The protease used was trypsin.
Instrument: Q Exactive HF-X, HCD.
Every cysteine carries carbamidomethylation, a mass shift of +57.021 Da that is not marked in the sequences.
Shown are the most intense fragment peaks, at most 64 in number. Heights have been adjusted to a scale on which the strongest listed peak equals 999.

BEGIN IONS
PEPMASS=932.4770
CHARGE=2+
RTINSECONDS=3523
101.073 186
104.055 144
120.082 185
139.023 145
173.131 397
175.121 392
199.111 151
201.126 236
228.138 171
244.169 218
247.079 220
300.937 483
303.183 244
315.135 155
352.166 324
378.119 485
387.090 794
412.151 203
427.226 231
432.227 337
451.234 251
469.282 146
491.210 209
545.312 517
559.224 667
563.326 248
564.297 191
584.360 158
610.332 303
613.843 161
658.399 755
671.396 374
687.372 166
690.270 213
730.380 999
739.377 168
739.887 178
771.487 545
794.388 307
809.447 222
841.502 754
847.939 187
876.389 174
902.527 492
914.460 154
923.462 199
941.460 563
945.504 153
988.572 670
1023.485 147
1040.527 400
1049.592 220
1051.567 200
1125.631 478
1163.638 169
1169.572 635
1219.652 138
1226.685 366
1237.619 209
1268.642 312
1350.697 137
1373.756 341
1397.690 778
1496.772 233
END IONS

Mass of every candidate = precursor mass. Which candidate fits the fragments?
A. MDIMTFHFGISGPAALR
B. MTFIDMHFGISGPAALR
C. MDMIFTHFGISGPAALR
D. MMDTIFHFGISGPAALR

Candidate C: MDMIFTHFGISGPAALR.

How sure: firm, 99%
Fragment matches:
- y1, 175.121
- y6, 584.360
- y7, 671.396
- y9, 841.502
- y10, 988.572
- y11, 1125.631
- y11^2+, 563.326
- y12, 1226.685
- y12^2+, 613.843
- y13, 1373.756
- y13^2+, 687.372
- y15^2+, 809.447
- b2, 247.079
- b3, 378.119
- b4, 491.210
- b7, 876.389
- p-H2O^2+, 923.462
- imm. M, 104.055
- imm. F, 120.082
Probable second peptide in the scan: GNPTVEVEVFTEAGGFGR, 2+, precursor 933.47. Ions: y6 564.297, y8 794.388, y9 941.460, y10 1040.527, y11 1169.572, y12 1268.642, y13 1397.690